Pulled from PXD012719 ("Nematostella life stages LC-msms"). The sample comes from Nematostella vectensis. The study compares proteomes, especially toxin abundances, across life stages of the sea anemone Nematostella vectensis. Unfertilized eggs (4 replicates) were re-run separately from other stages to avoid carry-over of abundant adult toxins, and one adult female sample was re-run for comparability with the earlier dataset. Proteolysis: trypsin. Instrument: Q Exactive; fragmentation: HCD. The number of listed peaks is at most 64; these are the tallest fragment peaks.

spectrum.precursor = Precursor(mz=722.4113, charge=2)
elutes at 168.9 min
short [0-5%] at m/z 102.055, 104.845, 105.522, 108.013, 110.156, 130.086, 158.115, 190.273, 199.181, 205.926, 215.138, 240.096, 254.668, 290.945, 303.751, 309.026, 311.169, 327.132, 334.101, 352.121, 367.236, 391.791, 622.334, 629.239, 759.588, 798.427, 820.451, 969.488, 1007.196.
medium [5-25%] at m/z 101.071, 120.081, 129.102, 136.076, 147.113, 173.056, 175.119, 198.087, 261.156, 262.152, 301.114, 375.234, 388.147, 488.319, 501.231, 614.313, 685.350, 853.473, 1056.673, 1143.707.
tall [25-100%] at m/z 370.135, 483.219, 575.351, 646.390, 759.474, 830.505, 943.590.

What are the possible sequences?
(carb)-EQSILALASLLSR
Conf.: very likely
Not ruled out: none found

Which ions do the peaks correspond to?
{"y9": 943.59, "b3-H2O": 370.14, "b4-H2O": 483.22, "y8": 830.51, "y6": 646.39, "y7": 759.47, "y5": 575.35, "b4": 501.23, "b5": 614.31, "b3": 388.15, "b6": 685.35, "b2": 301.11, "y2": 262.15, "y1": 175.12, "b1": 173.06, "y3": 375.23, "imm(Q)": 101.07, "y11": 1143.71, "y4": 488.32, "y10": 1056.67, "b7": 798.43, "imm(E)": 102.06}

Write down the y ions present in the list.
y1, y2, y3, y4, y5, y6, y7, y8, y9, y10 and y11.

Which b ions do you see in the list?
b1, b2, b3, b4, b5, b6 and b7.

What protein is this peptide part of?
PCI domain-containing protein (NEMVEDRAFT_v1g219029, A7SXG5), residues 43 to 55.